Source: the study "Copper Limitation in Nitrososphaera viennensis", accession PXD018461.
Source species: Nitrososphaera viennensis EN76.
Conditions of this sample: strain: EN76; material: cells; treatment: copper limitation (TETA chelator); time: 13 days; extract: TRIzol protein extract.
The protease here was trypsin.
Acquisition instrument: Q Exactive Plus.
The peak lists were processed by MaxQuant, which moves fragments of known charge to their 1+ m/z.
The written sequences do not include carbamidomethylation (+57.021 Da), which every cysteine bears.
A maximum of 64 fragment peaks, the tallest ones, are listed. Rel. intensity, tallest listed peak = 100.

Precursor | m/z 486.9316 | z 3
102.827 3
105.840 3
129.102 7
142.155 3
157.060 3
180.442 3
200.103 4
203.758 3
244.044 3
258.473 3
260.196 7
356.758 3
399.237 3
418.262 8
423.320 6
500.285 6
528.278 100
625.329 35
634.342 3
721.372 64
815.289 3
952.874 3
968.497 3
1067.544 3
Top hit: RLEEPISSEGTLK
Assignment confidence: confident, 99%
Elemental formula: C62H107N17O23
Share of listed intensity explained: 83%
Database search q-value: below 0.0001
Protein match: Dihydroxy-acid dehydratase (ilvD, A0A060HN71)
Measured neutral mass: 1457.773 Da
Order not fixed by the main ion series: R1-E3, S8-E9, G10-T11, L12-K13
Fragment matches:
129.102 → y1-H2O
260.196 → y2
399.237 → b3
418.262 → y4
500.285 → a4
528.278 → b4
625.329 → b5
634.342 → y6
721.372 → y7